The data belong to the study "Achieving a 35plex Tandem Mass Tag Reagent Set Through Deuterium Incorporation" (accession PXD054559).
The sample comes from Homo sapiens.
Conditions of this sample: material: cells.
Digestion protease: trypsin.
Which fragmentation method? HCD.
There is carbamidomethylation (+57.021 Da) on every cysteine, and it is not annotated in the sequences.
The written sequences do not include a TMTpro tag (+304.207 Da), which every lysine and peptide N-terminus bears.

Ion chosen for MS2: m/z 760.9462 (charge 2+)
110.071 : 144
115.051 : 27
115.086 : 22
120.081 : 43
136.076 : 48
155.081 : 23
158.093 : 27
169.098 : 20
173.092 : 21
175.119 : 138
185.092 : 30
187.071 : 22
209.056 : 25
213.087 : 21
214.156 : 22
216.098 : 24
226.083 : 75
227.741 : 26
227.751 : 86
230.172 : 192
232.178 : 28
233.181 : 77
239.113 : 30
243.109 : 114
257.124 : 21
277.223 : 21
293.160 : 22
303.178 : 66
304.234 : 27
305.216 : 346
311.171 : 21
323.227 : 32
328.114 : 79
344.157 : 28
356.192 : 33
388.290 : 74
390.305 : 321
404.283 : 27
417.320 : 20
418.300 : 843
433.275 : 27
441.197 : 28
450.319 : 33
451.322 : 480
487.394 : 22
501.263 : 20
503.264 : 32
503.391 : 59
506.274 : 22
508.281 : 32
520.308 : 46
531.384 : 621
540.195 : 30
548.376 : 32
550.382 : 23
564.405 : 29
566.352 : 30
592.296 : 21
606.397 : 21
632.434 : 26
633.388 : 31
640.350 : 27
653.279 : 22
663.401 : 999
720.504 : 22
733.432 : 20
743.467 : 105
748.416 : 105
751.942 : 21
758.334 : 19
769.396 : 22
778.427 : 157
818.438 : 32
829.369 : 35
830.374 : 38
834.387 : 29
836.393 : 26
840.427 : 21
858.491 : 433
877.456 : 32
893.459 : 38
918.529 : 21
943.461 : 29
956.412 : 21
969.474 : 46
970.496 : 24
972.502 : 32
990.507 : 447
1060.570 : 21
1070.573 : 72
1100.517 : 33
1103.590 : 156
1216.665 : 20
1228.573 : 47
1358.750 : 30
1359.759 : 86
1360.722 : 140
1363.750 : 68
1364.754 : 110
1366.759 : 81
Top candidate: ILPDDPDK (0.99)
Modifications: only the fixed ones | Monoisotopic mass: 1519.8743 Da | Precursor error: +2.3 ppm | Cleavages seen: 7 of 7 | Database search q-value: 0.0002 | Protein match: Chromodomain-helicase-DNA-binding protein 1 (CHD1, O14646) | Position in protein: 1288-1295 | Taxon: Homo sapiens | Neutral mass: 1519.878 Da | Residues whose order the peaks leave open: none
Assignments:
m/z 185.09: int PD-CO
m/z 213.09: int PD
m/z 305.22: intact tag
m/z 328.11: int PDD
m/z 390.31: a1
m/z 418.30: b1
m/z 441.20: int LPDD
m/z 451.32: y1
m/z 503.39: a2
m/z 531.38: b2
m/z 540.20: int PDDPD
m/z 566.35: y2
m/z 663.40: y3
m/z 743.47: b4
m/z 751.94: p-H2O²⁺
m/z 778.43: y4
m/z 858.49: b5
m/z 893.46: y5
m/z 972.50: y6-H2O
m/z 990.51: y6
m/z 1070.57: b7
m/z 1103.59: y7